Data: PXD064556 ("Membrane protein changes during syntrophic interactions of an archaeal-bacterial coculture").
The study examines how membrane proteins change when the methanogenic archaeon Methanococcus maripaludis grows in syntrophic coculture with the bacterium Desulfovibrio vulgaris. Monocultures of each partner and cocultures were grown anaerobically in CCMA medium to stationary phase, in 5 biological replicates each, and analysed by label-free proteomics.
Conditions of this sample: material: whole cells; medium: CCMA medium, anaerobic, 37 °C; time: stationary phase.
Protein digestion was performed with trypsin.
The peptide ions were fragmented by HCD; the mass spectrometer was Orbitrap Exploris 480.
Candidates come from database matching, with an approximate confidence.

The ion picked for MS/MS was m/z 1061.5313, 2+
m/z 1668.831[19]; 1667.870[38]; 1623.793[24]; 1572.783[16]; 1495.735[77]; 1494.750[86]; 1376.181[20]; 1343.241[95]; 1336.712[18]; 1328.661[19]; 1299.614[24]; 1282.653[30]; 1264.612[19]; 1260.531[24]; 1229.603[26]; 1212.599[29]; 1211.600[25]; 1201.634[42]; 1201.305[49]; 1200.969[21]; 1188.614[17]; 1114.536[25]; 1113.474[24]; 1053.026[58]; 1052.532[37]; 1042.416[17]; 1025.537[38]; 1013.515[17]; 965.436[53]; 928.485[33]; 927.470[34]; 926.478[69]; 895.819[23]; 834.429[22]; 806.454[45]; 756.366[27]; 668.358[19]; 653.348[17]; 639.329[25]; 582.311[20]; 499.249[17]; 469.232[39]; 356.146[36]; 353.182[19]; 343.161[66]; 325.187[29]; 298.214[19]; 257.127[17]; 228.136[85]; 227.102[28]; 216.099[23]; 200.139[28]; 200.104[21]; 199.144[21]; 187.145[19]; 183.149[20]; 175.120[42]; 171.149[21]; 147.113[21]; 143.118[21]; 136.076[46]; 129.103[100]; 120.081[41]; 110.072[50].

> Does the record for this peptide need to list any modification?
None.

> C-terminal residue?
Arginine, i.e. R.

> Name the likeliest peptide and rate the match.
#1 QAGLEEPDAWVGLGYDFVR (prob. 0.90)

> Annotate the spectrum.
120.08: F immonium
136.08: Y immonium
175.12: y1
200.10: b2
228.14: GLG internal
257.13: b3
353.18: b4-NH3
356.15: EEP internal
469.23: LEEP internal
499.25: b5
756.37: y6
926.48: y8
1025.54: y9
1211.60: y10
1212.60: y10 isotope
1282.65: y11
1494.75: y13
1623.79: y14

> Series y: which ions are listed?
y1, y6, y8, y9, y10, y11, y13 and y14.